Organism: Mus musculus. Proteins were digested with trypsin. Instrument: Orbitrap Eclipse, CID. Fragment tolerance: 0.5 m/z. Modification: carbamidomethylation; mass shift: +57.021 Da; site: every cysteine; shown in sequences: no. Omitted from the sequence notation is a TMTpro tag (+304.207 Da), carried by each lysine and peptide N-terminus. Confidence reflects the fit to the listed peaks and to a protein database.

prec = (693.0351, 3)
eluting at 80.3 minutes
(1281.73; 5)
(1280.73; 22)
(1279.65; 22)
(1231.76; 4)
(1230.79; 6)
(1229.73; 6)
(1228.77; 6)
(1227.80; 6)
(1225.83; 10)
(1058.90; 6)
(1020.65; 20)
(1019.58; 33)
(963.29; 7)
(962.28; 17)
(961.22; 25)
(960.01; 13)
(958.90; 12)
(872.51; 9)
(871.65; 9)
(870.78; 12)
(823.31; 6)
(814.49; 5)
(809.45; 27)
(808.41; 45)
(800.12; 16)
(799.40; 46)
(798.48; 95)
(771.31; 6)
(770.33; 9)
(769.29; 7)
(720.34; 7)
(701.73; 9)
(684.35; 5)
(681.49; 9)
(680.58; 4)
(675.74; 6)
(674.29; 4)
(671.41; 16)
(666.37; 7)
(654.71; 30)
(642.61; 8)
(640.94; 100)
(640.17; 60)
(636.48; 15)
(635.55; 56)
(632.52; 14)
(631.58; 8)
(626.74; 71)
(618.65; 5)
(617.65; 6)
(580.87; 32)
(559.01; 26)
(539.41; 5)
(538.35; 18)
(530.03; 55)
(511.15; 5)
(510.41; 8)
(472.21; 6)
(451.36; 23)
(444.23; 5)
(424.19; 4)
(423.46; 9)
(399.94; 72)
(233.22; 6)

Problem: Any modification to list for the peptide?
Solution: No.

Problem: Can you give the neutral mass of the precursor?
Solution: The neutral mass is 2076.083 Da, from (m/z − 1.00728) × 3.

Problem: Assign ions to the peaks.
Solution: 451.36 [y1 +K]; 538.35 [y2 +S]; 798.48 [y4 +PY]; 399.94 [y4²⁺]; 530.03 [y6²⁺ +PY]; 635.55 [y8²⁺ +PN]; 808.41 [b4]; 1019.58 [b6 +PN]; 510.41 [b6²⁺]; 559.01 [b7²⁺ +P]; 1279.65 [b8 +Y]; 640.17 [b8²⁺]; 684.35 [y3-NH3]; 631.58 [b8-H2O²⁺]; 539.41 [y2 iso1]; 799.40 [y4 iso1]; 809.45 [b4 iso1]; 1020.65 [b6 iso1]; 1280.73 [b8 iso1]

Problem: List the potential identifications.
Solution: ESTWPNPYPYSK, 0.99

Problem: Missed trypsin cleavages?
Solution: None present.